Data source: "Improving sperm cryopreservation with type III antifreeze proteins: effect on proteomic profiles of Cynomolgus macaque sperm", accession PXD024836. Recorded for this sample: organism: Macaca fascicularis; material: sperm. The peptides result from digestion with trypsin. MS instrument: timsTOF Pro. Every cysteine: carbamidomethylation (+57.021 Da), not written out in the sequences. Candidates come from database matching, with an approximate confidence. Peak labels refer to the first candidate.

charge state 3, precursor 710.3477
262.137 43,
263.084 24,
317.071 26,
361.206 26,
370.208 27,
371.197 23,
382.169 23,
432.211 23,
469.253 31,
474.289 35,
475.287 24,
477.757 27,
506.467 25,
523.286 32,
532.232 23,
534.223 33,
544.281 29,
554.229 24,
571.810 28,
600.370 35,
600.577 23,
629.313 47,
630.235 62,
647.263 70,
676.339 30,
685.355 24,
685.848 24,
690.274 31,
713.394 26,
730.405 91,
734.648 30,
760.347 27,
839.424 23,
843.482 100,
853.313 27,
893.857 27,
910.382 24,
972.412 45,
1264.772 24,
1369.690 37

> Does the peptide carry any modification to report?
None to report.

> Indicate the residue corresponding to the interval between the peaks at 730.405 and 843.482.
The gap comes to 113.077. The residue that fits is leucine or isoleucine (L/I), residue mass 113.084.

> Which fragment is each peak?
- 262.137: y2
- 263.084: b2
- 361.206: y3
- 370.208: int. QLQ
- 474.289: y4
- 477.757: y8-NH3^2
- 630.235: b6-NH3
- 647.263: b6
- 676.339: y11-H2O^2
- 685.355: y11^2
- 713.394: y6-NH3
- 730.405: y6
- 760.347: b7
- 843.482: y7
- 972.412: b9
- 1369.690: y11

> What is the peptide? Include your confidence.
MMVGNNLPDWQLQQLVDK
Confidence: 99%

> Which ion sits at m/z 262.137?
That's y2 at m/z 262.137, in other words the last 2 residues (DK), charge 1+.

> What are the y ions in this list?
y2, y3, y4, y6, y7 and y11.

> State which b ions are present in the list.
b2, b6, b7 and b9.

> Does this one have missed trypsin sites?
None present.